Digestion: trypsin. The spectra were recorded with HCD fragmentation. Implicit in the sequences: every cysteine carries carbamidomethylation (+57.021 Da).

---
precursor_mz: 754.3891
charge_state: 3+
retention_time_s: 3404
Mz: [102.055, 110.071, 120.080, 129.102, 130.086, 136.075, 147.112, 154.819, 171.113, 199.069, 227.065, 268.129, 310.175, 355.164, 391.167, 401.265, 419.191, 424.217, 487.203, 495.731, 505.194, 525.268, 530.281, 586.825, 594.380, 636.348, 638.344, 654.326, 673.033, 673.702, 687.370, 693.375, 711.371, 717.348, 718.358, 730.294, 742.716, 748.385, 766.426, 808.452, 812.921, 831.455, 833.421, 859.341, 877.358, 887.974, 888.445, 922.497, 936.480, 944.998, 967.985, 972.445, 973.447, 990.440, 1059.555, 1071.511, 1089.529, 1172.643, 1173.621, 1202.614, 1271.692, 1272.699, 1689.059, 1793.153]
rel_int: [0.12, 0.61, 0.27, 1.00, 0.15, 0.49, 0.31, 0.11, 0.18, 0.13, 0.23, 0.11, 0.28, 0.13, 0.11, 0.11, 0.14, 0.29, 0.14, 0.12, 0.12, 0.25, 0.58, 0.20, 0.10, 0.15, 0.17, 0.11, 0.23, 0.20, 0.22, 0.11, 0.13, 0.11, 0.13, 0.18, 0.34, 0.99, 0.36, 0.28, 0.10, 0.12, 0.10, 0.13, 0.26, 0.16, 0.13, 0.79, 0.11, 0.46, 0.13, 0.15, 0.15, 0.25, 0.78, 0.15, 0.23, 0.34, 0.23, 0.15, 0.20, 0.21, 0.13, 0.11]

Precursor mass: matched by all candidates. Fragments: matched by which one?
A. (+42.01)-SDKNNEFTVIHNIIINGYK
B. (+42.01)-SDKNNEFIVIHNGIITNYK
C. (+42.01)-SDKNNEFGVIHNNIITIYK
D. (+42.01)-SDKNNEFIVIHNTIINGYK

Selected: B, (+42.01)-SDKNNEFIVIHNGIITNYK.

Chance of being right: 99%
Ion assignments:
m/z 102.06: a(1)
m/z 110.07: Imm-H
m/z 120.08: Imm-F
m/z 129.10: y(1)-H2O
m/z 130.09: y(1)-NH3
m/z 136.08: Imm-Y
m/z 147.11: y(1)
m/z 171.11: internal GI
m/z 227.07: b(2)-H2O
m/z 310.18: y(2)
m/z 355.16: b(3)-H2O
m/z 424.22: y(3)
m/z 495.73: b(8)++
m/z 525.27: y(4)
m/z 530.28: y(9)++
m/z 586.83: y(10)++
m/z 636.35: y(11)++
m/z 638.34: y(5)
m/z 673.03: y(17)+++
m/z 711.37: y(18)+++
m/z 718.36: b(12)-H2O++
m/z 730.29: b(6)
m/z 748.39: prec-H2O+++
m/z 766.43: y(13)++
m/z 808.45: y(7)
m/z 859.34: b(7)-H2O
m/z 877.36: b(7)
m/z 887.97: y(15)++
m/z 922.50: y(8)
m/z 936.48: y(16)-NH3++
m/z 945.00: y(16)++
m/z 967.99: b(17)-NH3++
m/z 972.45: b(8)-H2O
m/z 973.45: b(8)-H2O M+1
m/z 990.44: b(8)
m/z 1059.56: y(9)
m/z 1071.51: b(9)-H2O
m/z 1089.53: b(9)
m/z 1172.64: y(10)
m/z 1202.61: b(10)
m/z 1271.69: y(11)
m/z 1272.70: y(11) M+1